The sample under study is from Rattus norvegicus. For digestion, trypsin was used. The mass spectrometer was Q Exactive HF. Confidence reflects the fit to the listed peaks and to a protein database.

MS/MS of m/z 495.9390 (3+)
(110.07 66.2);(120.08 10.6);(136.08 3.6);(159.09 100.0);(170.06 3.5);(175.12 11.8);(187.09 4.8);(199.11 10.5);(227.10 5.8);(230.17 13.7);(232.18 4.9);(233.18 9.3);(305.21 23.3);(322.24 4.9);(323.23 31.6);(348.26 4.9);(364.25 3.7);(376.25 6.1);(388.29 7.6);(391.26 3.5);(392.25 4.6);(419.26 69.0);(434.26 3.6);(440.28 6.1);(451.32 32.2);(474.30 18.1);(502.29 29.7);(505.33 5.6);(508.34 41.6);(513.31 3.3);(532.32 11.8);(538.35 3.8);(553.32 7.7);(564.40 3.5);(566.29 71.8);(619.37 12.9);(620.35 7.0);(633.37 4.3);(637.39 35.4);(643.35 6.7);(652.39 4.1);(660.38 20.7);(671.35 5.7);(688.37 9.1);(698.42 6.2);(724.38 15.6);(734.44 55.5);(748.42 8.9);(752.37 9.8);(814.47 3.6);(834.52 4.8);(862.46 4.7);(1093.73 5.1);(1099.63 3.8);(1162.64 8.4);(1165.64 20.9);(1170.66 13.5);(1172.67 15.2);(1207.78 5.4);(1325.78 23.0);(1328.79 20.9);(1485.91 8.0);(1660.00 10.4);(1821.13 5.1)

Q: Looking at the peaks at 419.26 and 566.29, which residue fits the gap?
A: The residue matching the gap of 147.03 is methionine (M) with oxidation, residue mass 147.04.

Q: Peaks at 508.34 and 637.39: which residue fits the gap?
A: Between the peaks lies a gap of 129.05, matching glutamate (E), for which the residue mass is 129.04.

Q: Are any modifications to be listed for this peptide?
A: Yes, the peptide is modified: a TMTpro tag on the N-terminus, oxidation on M2 and a TMTpro tag on K7.

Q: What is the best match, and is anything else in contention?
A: {"(tmtpro)-NM(ox)WPEGK(tmtpro)": "99%"}

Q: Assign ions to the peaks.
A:
159.09,imm W
199.11,PE-CO internal
227.10,PE internal
305.21,cleaved tag
391.26,a1
419.26,b1
451.32,y1
502.29,b2-CH4SO
508.34,y2
566.29,b2
619.37,y3-H2O
620.35,y3-NH3
637.39,y3
688.37,b3-CH4SO
724.38,a3
734.44,y4
752.37,b3

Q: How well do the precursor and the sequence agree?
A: By calculation the m/z is 495.9387, which means an error of +0.6 ppm.